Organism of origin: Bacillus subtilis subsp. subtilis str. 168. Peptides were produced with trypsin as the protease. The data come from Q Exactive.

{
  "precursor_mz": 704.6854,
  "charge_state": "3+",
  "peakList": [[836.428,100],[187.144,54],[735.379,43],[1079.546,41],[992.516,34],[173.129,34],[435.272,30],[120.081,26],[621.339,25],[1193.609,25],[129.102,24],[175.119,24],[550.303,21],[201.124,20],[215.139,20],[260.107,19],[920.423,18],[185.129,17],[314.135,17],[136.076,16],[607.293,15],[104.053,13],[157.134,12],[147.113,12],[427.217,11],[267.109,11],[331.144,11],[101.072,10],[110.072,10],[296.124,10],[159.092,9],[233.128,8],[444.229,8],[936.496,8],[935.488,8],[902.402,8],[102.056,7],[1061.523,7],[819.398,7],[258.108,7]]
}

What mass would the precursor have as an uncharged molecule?
2111.034 Da, which is the difference m/z − 1.00728 multiplied by 3.

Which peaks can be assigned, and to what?
101.072	imm(Q)
102.056	imm(E)
104.053	imm(M)
120.081	imm(F)
136.076	imm(Y)
157.134	a2
173.129	IS-CO internal
175.119	y1
185.129	b2
201.124	IS internal
260.107	MQ internal
296.124	PSE-H2O internal
314.135	PSE internal
331.144	AMQ internal
427.217	PSEI internal
435.272	y3
444.229	b4
550.303	y4
607.293	b5
621.339	y5
735.379	y6
819.398	y7-NH3
836.428	y7
902.402	b8-H2O
920.423	b8
935.488	y8
936.496	y8 13C
992.516	y9
1079.546	y10

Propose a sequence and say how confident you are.
LAMQYPSEISGVTNADFLR
Estimated confidence: 99%
Lower-ranked matches: -

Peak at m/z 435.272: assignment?
The signal at m/z 435.272 corresponds to y3, namely the last 3 residues (FLR), charge 1+.

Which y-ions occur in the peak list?
y1, y3, y4, y5, y6, y7, y8, y9 and y10.